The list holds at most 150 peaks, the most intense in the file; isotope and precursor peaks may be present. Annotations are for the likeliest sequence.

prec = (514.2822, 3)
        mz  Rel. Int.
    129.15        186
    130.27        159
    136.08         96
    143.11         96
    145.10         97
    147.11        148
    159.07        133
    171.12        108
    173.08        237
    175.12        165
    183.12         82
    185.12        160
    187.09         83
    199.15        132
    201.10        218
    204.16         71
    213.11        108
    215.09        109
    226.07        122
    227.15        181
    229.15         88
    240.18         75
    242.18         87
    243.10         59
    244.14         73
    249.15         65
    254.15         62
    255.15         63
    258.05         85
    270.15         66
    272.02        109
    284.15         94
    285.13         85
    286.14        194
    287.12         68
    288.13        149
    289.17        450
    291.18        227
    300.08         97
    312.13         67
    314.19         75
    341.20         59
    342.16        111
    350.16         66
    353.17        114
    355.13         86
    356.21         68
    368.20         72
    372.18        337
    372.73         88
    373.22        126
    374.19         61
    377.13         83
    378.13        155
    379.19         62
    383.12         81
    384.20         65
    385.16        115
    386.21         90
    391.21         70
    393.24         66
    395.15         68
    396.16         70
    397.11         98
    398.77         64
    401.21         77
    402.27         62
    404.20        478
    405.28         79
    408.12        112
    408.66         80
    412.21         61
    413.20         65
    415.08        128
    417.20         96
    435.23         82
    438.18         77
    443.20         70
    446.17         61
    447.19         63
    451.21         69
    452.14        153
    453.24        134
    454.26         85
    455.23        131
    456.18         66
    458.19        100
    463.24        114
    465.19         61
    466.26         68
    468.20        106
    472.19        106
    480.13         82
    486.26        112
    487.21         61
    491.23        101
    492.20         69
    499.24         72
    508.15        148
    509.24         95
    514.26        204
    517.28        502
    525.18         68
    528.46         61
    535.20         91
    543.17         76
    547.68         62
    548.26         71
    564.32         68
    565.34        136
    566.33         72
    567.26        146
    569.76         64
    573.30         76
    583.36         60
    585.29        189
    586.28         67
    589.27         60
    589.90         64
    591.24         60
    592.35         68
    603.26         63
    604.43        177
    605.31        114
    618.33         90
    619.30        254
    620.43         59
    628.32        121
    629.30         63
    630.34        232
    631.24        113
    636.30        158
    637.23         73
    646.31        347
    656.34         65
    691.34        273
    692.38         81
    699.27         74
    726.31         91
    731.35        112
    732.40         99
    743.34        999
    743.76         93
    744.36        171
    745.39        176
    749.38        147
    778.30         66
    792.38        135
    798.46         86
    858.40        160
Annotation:
mz,ion
147.11,y1 +K
204.16,y2 +G
291.18,y3 +S
404.20,y4 +L
517.28,y5 +I
604.43,y6 +S
691.34,y7 +S
792.38,y8 +T
258.05,b2 +QE
395.15,b3 +H
636.30,b5 +LQ
749.38,b6 +L
187.09,y2-17
377.13,b3-18
378.13,b3-17
491.23,b4-17
619.30,b5-17
731.35,b6-18
405.28,y4 isotope
620.43,b5-17 isotope
637.23,b5 isotope
692.38,y7 isotope
Peptide call: QEHLQLTSSILSGK (almost certain, 99%)
Explained intensity: 20%
Bonds covered: 11 of 13
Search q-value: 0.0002
Protein match: Uncharacterized protein (Tery_3785, Q10Y42)

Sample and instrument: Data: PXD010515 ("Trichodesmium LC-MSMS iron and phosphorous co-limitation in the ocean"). Species of origin: Trichodesmium erythraeum IMS101. The sample: strain: IMS101. Digestion enzyme: trypsin. Instrument | Orbitrap Fusion. Low-resolution MS/MS; allow 0.5 m/z on fragment masses.